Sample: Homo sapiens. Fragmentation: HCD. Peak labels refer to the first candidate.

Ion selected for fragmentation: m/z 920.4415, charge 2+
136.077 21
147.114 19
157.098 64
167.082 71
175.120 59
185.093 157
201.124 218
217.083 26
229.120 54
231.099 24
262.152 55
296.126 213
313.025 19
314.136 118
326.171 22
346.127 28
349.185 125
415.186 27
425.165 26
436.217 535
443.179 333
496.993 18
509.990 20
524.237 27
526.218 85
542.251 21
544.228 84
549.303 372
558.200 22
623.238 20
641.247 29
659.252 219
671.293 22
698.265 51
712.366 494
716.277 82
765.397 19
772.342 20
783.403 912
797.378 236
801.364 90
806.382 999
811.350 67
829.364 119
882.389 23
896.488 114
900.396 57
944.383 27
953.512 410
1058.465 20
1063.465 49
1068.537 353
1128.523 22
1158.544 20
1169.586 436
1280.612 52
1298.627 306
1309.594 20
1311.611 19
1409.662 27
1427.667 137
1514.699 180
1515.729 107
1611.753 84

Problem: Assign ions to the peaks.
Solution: 175.120 is y1+ +R; 262.152 is y2+ +S; 349.185 is y3+ +S; 436.217 is y4+ +S; 549.303 is y5+ +I; 712.366 is y6+ +Y; 783.403 is y7+ +A; 896.488 is y8+ +I; 953.512 is y9+ +G; 1068.537 is y10+ +D; 1169.586 is y11+ +T; 1298.627 is y12+ +E; 1427.667 is y13+ +E; 1514.699 is y14+ +S; 1611.753 is y15+ +P; 806.382 is y15++; 229.120 is b2+ +DL; 326.171 is b3+ +P; 542.251 is b5+ +SE; 671.293 is b6+ +E; 772.342 is b7+ +T; 944.383 is b9+ +DG; 1128.523 is b11+ +IA; 765.397 is y7-H2O+; 1280.612 is y12-H2O+; 1409.662 is y13-H2O+; 797.378 is y15-H2O++; 524.237 is b5-H2O+; 201.124 is a2+; 157.098 is int. PS-CO; 167.082 is int. PS-H2O; 185.093 is int. PS; 217.083 is int. SE; 231.099 is int. ET; 296.126 is int. PSE-H2O; 314.136 is int. PSE; 346.127 is int. SEE; 443.179 is int. PSEE; 544.228 is int. PSEET; 659.252 is int. PSEETD; 136.077 is Imm-Y

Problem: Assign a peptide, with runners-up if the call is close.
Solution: {"DLPSEETDGIAYISSSR": "99%"}

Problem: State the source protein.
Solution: Protein kinase C zeta type (PRKCZ, Q05513), residues 203 to 219.

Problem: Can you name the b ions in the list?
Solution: b2, b3, b5, b6, b7, b9 and b11.

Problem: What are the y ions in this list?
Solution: y1, y2, y3, y4, y5, y6, y7, y8, y9, y10, y11, y12, y13, y14 and y15.

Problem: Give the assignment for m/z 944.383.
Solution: The m/z 944.383 peak is b9+, meaning the first 9 residues (DLPSEETDG), charge 1+.